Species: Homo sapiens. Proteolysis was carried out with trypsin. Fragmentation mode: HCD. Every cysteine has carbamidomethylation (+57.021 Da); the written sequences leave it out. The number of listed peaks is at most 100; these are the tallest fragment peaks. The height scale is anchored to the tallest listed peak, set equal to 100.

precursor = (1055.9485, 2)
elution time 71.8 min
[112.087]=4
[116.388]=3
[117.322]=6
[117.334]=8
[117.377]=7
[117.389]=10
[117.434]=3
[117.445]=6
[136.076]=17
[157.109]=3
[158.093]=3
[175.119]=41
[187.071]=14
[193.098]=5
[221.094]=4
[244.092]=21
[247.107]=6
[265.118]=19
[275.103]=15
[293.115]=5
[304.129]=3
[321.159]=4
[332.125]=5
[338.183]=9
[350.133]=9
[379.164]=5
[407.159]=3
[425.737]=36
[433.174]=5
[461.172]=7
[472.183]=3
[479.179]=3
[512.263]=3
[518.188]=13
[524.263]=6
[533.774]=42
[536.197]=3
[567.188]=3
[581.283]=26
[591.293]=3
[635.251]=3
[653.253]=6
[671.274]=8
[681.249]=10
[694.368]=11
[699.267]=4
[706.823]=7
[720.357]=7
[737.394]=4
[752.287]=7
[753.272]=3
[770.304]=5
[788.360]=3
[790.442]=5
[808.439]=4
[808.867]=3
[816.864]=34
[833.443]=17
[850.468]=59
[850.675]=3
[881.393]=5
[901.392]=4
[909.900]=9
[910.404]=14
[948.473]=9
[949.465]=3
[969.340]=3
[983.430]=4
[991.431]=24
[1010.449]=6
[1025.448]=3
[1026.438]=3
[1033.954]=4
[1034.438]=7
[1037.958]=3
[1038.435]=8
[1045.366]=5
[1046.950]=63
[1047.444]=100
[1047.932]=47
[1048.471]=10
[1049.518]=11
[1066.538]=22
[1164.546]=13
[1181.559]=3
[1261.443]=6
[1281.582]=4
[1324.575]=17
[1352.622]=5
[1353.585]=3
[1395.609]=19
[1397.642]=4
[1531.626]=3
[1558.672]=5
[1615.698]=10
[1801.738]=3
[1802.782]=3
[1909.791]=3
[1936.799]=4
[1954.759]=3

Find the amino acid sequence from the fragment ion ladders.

In neutral form, the 2+ precursor at m/z 1055.9485 has a mass of 2109.882 Da.

The y series is read from the C-terminus and starts from water plus a proton (19.018):
y1 175.119: +156.101 = R
y2 338.183: +163.064 = Y
y3 524.263: +186.080 = W
y4 581.283: +57.020 = G
y5 737.394: +156.111 = R
y6 850.468: +113.074 = L/I
y8 1066.538: +216.070 = tentatively D + T, or E + S, order unknown
y9 1181.559: +115.021 = D
Mass difference, last y ion to MH+: 929.33 = a stretch that the mass alone does not identify

b series, read from the N-terminus, starting from a proton (1.007):
b2 293.115: +292.108 = tentatively E + Y, order unknown
b3 350.133: +57.018 = G
b4 479.179: +129.046 = E
b5 536.197: +57.018 = G
b6 699.267: +163.070 = Y
b7 770.304: +71.037 = A
b9 1045.366: +275.062 = tentatively C(+57.02) + D, order unknown
b11 1261.443: +216.077 = tentatively D + T, or E + S, order unknown
b? 1936.799: +675.356 = a stretch that the mass alone does not identify
Mass difference, last b ion to MH+ minus H2O: 156.08 = R

From b 770.304, y 1181.559 and the neutral mass: 160.03 = C(+57.02)

What the steps support is <292.108>GEGYACD<216.077>LRGWYR; they leave the rest open. L = Leu or Ile.

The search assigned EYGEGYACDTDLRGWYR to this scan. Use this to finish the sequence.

EY weighs 292.106, for the gap of 292.108.
TD weighs 216.075, for the gap of 216.077.
Its calculated mass is 2109.885 Da, and the precursor gives 2109.882.

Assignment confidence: very strong
Annotation: 175.119 -> y1, 338.183 -> y2, 524.263 -> y3, 581.283 -> y4, 737.394 -> y5, 850.468 -> y6, 1066.538 -> y8, 533.774 -> y8 2+, 1181.559 -> y9, 591.293 -> y9 2+, 706.823 -> y11 2+, 788.360 -> y12 2+, 816.864 -> y13 2+, 881.393 -> y14 2+, 909.900 -> y15 2+, 991.431 -> y16 2+, 293.115 -> b2, 350.133 -> b3, 479.179 -> b4, 536.197 -> b5, 699.267 -> b6, 770.304 -> b7, 1045.366 -> b9, 1261.443 -> b11, 1936.799 -> b16, 157.109 -> y1-H2O, 158.093 -> y1-NH3, 321.159 -> y2-NH3, 720.357 -> y5-NH3, 833.443 -> y6-NH3, 948.473 -> y7-NH3, 1049.518 -> y8-NH3, 1164.546 -> y9-NH3, 1324.575 -> y10-NH3, 1395.609 -> y11-NH3, 1558.672 -> y12-NH3, 1615.698 -> y13-NH3, 1801.738 -> y15-NH3, 901.392 -> y15-NH3 2+, 275.103 -> b2-H2O, 332.125 -> b3-H2O, 461.172 -> b4-H2O, 518.188 -> b5-H2O, 681.249 -> b6-H2O, 752.287 -> b7-H2O, 265.118 -> a2, 1046.950 -> precursor-H2O 2+, 1047.444 -> precursor-NH3 2+, 187.071 -> internal GE, 193.098 -> internal YG-CO, 221.094 -> internal YG, 244.092 -> internal GEG, 407.159 -> internal YGEG, 112.087 -> imm(R-NH3), 136.076 -> imm(Y), 910.404 -> y15 2+ isotope